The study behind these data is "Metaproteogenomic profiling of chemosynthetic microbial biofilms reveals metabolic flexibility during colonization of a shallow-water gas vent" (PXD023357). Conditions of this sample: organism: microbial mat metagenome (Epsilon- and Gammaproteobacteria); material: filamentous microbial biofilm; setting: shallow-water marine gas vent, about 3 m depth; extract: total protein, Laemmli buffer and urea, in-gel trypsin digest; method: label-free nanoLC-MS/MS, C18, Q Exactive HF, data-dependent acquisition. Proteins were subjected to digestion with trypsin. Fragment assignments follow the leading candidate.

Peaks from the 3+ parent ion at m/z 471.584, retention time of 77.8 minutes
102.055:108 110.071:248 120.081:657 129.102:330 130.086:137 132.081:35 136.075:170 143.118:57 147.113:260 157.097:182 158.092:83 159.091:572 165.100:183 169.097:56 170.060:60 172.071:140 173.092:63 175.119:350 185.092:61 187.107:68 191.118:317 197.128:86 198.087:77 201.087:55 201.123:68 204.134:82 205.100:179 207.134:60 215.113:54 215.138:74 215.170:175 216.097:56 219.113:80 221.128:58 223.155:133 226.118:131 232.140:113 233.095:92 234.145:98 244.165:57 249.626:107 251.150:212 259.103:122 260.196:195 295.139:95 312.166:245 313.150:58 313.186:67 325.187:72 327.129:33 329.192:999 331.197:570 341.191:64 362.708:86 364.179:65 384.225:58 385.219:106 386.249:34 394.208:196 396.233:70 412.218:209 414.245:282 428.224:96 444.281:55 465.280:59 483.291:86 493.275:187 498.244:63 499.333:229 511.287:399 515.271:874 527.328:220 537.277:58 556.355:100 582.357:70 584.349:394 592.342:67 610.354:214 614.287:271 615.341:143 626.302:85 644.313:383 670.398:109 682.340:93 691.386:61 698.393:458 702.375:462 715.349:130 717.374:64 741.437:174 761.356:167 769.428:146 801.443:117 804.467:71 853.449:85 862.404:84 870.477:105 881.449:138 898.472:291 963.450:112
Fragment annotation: y1 +R at 175.119; y2 +G at 232.140; y3 +P at 329.192; y3++ at 165.100; y4 +W at 515.271; y5 +E at 644.313; y6 +A at 715.349; b4 at 414.245; b5 +I at 527.328; b6 +G at 584.349; b7 +N at 698.393; b8 +A at 769.428; b8++ at 385.219; b9 +E at 898.472; y1-NH3 at 158.092; y2-NH3 at 215.113; y3-NH3 at 312.166; y4-NH3 at 498.244; y4-NH3++ at 249.626; y5-H2O at 626.302; b4-H2O at 396.233; b7-NH3++ at 341.191; b9-NH3 at 881.449; a4 at 386.249; a5 at 499.333; a6 at 556.355; a7 at 670.398; a8 at 741.437; a9 at 870.477; E immonium at 102.055; W immonium at 159.091
Call: RIGSIGNAEWPGR (prob. 99%)
Explained intensity: 43%; Cleavages seen: 9 of 12; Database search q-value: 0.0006; Precursor neutral mass: 1411.730 Da; Stretches of unproven order: R1-S4